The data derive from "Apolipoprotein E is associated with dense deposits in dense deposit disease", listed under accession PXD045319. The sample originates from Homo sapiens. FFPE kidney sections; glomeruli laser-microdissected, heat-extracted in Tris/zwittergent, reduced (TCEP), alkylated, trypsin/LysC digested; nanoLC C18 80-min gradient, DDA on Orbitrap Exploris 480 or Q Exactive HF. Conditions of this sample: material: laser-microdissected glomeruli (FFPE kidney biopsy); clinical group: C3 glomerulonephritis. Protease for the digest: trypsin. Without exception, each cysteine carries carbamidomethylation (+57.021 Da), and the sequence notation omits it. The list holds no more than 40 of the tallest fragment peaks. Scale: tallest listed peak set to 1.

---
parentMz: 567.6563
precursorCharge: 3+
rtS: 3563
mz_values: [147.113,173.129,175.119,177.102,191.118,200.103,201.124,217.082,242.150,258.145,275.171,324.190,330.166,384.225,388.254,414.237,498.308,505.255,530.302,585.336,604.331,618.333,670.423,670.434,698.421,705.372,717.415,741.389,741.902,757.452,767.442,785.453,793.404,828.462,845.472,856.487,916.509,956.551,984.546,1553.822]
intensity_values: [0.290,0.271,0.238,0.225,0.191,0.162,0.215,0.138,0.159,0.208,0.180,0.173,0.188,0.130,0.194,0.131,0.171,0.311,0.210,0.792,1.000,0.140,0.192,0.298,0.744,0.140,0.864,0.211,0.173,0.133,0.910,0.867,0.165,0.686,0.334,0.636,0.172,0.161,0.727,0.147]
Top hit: IRIDSLSAQLSQ(deam)LQK
Chance of being right: 95%
Mods: deamidation on Q12; Molecular formula: C73H129N21O25; Precursor error: +0.1 ppm; Intensity explained: 75%; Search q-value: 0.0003; Protein match: Prelamin-A/C (LMNA, P02545)
Matched peaks:
mz,ion
147.113,y1
173.129,internal SL-CO
200.103,internal AQ
201.124,internal SL
217.082,internal SQ(deam)
242.150,internal QL
258.145,y2-NH3
275.171,y2
330.166,internal LSQ(deam)
384.225,b7-H2O^2
388.254,y3
414.237,y7-H2O^2
498.308,b4
585.336,b5
604.331,y5
670.423,a6
698.421,b6
717.415,y6
757.452,a7
767.442,b7-H2O
785.453,b7
845.472,y7
856.487,b8
916.509,y8
956.551,a9
984.546,b9